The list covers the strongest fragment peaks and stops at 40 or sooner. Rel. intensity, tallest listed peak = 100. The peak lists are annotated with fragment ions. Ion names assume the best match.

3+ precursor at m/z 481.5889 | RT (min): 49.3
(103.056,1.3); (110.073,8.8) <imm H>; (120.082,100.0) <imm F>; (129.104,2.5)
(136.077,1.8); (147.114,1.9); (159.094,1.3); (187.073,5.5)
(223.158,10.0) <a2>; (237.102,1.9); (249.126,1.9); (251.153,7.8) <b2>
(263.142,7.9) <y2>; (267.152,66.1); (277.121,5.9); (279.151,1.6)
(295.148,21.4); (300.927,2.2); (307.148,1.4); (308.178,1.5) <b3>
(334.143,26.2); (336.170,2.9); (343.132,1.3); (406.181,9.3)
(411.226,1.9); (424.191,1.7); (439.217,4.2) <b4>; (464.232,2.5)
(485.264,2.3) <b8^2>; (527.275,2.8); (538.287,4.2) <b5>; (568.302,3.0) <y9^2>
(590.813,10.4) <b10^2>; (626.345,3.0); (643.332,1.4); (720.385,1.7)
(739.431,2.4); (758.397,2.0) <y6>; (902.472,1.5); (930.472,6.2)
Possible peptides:
  HIGMVFQRPNPF (confidence 85%)
Modified residues: none
Chemical formula: C67H99N19O15S
Share of listed intensity explained: 47%
Cleavages seen: 7 of 11
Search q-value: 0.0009
Termini: one end was not made by the enzyme

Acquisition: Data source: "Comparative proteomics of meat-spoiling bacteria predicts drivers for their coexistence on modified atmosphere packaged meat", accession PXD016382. Conditions of this sample: material: bacterial cells; medium: meat simulation medium; time: exponential growth phase. Digestion enzyme: trypsin. Fragment spectra were generated by HCD and measured on Q Exactive HF-X.